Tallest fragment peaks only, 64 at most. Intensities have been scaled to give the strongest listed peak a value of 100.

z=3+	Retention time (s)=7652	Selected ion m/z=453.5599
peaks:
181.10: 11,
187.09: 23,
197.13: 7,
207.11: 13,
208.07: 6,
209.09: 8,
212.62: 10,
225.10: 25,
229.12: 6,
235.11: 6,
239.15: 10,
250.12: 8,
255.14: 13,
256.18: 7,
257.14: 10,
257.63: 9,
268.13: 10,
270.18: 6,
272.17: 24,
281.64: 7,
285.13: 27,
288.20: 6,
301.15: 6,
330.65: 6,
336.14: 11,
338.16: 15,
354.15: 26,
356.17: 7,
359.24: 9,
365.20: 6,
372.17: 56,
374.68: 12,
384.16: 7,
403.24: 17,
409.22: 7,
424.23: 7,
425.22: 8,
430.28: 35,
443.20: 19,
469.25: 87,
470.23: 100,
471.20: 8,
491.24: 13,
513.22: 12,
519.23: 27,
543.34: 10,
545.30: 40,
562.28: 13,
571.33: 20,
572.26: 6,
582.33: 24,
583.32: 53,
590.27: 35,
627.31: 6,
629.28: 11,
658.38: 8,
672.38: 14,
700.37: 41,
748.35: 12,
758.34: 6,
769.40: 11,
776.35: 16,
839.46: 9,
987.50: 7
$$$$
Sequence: FSHFAWLN(-17.03)TPR (likely, 75%) / other (unlikely, 25%)
Fragment assignments: y2 = 272.17, y4 = 470.23, y5 = 583.32, y6 = 769.40, y8 = 987.50, b2 = 235.11, b3 = 372.17, b4 = 519.23, b5 = 590.27, b6 = 776.35, y2-NH3 = 255.14, b3-H2O = 354.15, b5-H2O = 572.26, b6-H2O = 758.34, a2 = 207.11, a4 = 491.24, a5 = 562.28, a6 = 748.35, internal HFA = 356.17, internal SHFA = 443.20

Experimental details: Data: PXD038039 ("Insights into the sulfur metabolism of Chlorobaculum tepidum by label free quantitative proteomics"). The sample analysed here came from Chlorobaculum tepidum TLS. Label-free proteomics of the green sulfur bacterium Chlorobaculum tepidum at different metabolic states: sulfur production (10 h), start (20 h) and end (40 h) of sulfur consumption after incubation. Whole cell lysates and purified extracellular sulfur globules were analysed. Experimental condition: material: whole cell lysate; time: 40 hours post incubation. Proteolysis: trypsin. Fragmentation was done with HCD.